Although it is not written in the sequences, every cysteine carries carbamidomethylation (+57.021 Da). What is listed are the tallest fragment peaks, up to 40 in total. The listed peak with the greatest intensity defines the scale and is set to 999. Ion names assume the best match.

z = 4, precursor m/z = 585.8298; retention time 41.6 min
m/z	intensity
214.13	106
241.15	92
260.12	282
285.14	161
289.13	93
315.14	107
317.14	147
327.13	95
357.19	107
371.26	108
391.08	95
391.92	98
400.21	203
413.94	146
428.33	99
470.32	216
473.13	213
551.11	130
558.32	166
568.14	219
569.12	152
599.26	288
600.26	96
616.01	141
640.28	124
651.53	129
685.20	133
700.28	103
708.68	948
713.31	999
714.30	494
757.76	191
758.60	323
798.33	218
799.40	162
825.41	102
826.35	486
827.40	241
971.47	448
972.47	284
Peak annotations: 713.31 -> b6; 708.68 -> y12++; 714.30 -> b6 iso1; 826.35 -> b7; 971.47 -> y8; 599.26 -> b5; 972.47 -> y8 iso1; 260.12 -> y2; 827.40 -> b7 iso1; 470.32 -> b4; 757.76 -> y13++; 413.94 -> b7++; 616.01 -> y10++; 651.53 -> y11++ or b17+++; 371.26 -> b3; 357.19 -> b6++; 600.26 -> b5 iso1
Best hit: TRLVENIVNAMKPVEKEEIK, probability 0.99
Modifications: none
Mass error: +0.8 ppm
Share of listed intensity explained: 63%
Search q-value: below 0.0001
Protein: Vegetative catalase (katA, P26901)
Observed mass: 2339.290 Da

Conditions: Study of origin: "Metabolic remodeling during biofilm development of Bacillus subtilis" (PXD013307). The sample was obtained from Bacillus subtilis subsp. subtilis NCIB 3610 = ATCC 6051 = DSM 10. Digestion protease: trypsin. The spectra were recorded with HCD fragmentation. Fragment tolerance: 0.5 m/z.